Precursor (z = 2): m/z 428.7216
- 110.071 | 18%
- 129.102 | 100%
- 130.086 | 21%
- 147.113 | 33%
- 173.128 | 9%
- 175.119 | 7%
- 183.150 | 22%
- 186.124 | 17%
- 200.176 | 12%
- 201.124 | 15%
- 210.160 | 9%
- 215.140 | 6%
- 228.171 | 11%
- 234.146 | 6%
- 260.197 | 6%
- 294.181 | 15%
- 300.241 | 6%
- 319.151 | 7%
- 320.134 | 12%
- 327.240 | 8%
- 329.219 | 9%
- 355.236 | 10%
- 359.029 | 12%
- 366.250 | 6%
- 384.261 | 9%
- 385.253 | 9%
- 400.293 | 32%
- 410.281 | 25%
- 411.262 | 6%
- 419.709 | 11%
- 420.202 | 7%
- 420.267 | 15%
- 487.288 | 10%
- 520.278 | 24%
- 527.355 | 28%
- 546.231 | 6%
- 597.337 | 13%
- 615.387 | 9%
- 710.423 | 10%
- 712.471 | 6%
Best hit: QAHPEFK
Match confidence: 95%
Modifications: none; Formula: C39H57N11O11; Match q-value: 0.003; Protein: CTP synthase (pyrG, Q6LYU4); Protein positions: 507-513; Protein's organism: Methanococcus maripaludis; Termini: one end was not made by the enzyme
Fragment matches:
147.113 y1
294.181 y2
520.278 y4
129.102 y1-18
130.086 y1-17
319.151 b3-18
320.134 b3-17
546.231 b5-17
419.709 p-18^2+
420.202 p-17^2+
110.071 imm(H)

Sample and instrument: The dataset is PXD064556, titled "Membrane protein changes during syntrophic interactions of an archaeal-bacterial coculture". Species in the dataset: Nitratidesulfovibrio vulgaris str. Hildenborough and Methanococcus maripaludis S2. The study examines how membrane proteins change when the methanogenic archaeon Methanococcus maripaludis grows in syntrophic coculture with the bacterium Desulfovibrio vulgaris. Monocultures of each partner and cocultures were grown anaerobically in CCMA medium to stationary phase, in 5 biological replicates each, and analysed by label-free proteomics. Experimental condition: treatment: monoculture; material: whole cells; medium: CCMA medium, anaerobic, 37 °C; time: stationary phase. Proteins were subjected to digestion with trypsin. Acquisition: HCD on Orbitrap Exploris 480.